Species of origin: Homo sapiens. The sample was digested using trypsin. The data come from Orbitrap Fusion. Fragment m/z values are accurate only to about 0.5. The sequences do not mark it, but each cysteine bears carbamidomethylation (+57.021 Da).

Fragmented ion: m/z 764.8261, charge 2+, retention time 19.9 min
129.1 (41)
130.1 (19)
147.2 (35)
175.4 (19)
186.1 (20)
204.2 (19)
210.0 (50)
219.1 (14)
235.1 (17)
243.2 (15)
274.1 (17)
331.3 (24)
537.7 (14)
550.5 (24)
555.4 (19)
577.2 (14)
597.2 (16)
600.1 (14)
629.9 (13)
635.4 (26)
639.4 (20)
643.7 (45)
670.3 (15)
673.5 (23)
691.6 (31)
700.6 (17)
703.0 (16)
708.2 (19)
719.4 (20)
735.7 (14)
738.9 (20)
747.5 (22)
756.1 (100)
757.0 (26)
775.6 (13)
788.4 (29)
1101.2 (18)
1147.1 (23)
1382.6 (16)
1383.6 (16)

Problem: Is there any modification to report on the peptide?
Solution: None.

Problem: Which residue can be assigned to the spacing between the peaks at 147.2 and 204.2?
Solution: The difference is 57.0, which corresponds to glycine (G), residue mass 57.0.

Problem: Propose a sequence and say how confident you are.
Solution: KGGRCCCFSPDGK
Match confidence: near certain

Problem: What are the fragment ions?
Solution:
mz,ion
129.1,y1-H2O+
147.2,y1+
186.1,b2+
204.2,y2+
243.2,b3+
643.7,y10++
691.6,b12++ or y12-H2O++
719.4,b6+
756.1,precursor-H2O++
1382.6,b12+
1383.6,y12-NH3+

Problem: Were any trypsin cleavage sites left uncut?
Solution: 2, located after K1 and R4.

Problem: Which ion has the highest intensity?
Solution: m/z 756.1 is identified as precursor-H2O++, representing the whole peptide after loss of water.

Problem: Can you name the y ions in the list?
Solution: y1, y2 and y10.

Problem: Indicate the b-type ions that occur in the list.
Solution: b2, b3, b6 and b12.